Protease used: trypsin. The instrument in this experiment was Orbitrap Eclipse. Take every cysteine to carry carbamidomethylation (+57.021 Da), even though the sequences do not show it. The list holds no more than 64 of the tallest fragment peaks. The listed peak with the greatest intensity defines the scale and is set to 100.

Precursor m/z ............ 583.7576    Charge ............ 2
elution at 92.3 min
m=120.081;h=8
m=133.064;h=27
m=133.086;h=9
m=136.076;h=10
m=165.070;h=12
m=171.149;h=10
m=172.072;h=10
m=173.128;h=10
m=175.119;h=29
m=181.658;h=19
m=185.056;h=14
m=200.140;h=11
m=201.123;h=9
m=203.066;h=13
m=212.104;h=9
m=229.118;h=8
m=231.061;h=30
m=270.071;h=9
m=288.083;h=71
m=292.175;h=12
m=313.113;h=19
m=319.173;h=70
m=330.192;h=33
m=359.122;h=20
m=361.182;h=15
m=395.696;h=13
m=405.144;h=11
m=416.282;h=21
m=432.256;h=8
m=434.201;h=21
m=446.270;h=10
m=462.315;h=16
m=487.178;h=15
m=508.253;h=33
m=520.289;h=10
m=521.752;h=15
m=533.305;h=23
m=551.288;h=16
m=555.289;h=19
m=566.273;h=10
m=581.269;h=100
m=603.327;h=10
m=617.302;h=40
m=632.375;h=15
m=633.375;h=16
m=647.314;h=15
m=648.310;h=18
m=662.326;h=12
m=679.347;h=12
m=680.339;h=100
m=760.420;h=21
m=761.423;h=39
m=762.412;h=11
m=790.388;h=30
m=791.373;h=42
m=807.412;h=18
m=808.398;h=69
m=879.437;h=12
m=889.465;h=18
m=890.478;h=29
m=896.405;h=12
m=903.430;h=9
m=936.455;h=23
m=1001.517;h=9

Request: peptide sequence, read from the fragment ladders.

The precursor at m/z 583.7576 with charge 2+ has a neutral mass of 1165.501 Da.

y ladder as read from the C-terminus, with water plus a proton (19.018) as the base:
y1 175.119: +156.101 = R
y3 319.173: +144.054 = a gap, perhaps G + S
y4 434.201: +115.028 = D
y5 581.269: +147.068 = F
y6 680.339: +99.070 = V
y7 808.398: +128.059 = Q
y8 879.437: +71.039 = A
y9 936.455: +57.018 = G
The gap from the last y ion to the whole peptide (MH+) is 230.05, which corresponds to a gap consistent with D + D

b series read N-terminus first; origin at a proton (1.007):
b2 231.061: +230.054 = a gap consistent with D + D
b3 288.083: +57.022 = G
b4 359.122: +71.039 = A
b5 487.178: +128.056 = Q

These steps get as far as [gap 230.054]GAQVFD[gap 144.054]R, leaving the gaps open.

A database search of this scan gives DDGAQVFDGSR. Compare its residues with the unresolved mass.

230.054 = DD (calculated 230.054)
144.054 = GS (calculated 144.053)
The peptide's calculated mass is 1165.500 Da.

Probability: 99%
Ions assigned:
- y1, 175.119
- y3, 319.173
- y4, 434.201
- y5, 581.269
- y6, 680.339
- y7, 808.398
- y8, 879.437
- y9, 936.455
- b2, 231.061
- b3, 288.083
- b4, 359.122
- b5, 487.178
- y6-H2O, 662.326
- y7-H2O, 790.388
- y7-NH3, 791.373
- y7-H2O++, 395.696
- b3-H2O, 270.071
- a2, 203.066
- imm(F), 120.081
Another precursor seems to contribute: M[Oxidation]QEQVSASLR/2 at m/z 582.79, with b3 405.144, y4 446.270, y5 533.305, y6 632.375